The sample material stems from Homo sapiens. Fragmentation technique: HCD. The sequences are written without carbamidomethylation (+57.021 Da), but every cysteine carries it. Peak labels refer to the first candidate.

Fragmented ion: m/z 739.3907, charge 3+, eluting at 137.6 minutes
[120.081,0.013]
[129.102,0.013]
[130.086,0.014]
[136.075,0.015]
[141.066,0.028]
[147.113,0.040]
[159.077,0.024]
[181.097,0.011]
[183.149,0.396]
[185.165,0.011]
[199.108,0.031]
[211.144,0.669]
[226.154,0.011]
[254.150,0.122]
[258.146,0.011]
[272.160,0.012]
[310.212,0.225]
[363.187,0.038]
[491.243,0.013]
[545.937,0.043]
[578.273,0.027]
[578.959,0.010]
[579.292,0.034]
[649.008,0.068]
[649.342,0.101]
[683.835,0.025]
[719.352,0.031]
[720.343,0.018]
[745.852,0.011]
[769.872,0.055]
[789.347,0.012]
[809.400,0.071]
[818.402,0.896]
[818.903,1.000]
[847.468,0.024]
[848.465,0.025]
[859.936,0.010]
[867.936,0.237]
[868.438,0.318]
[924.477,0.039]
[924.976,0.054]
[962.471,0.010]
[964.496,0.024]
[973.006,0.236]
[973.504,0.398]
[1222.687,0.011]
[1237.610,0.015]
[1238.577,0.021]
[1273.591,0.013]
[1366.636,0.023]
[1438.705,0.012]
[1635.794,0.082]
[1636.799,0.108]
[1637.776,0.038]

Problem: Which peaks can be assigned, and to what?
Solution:
| m/z | ion |
|---|---|
| 818.903 | y15++ isotope |
| 818.402 | y15++ |
| 973.504 | y18++ isotope |
| 868.438 | y16++ isotope |
| 867.936 | y16++ |
| 973.006 | y18++ |
| 310.212 | internal PIV |
| 254.150 | b3-H2O |
| 1636.799 | y15 isotope |
| 649.342 | y18+++ isotope |
| 1635.794 | y15 |
| 809.400 | y15-H2O++ |
| 649.008 | y18+++ |
| 769.872 | y14++ |
| 924.976 | y17++ isotope |
| 147.113 | y1 |
| 924.477 | y17++ |
| 363.187 | y3 |
| 719.352 | y13++ |
| 141.066 | b2-H2O |
| 578.273 | y6 |
| 848.465 | y8 isotope |
| 683.835 | y12++ |
| 964.496 | y18-NH3++ |
| 847.468 | y8 |
| 159.077 | b2 |
| 1237.610 | y11 |
| 130.086 | y1-NH3 |
| 129.102 | y1-H2O |
| 120.081 | immonium F |
| 491.243 | y5 |
| 272.160 | b3 |
| 258.146 | y2-H2O |

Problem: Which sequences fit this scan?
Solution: GTIPIVPTAEFQDRISGASEK
Certainty: 99%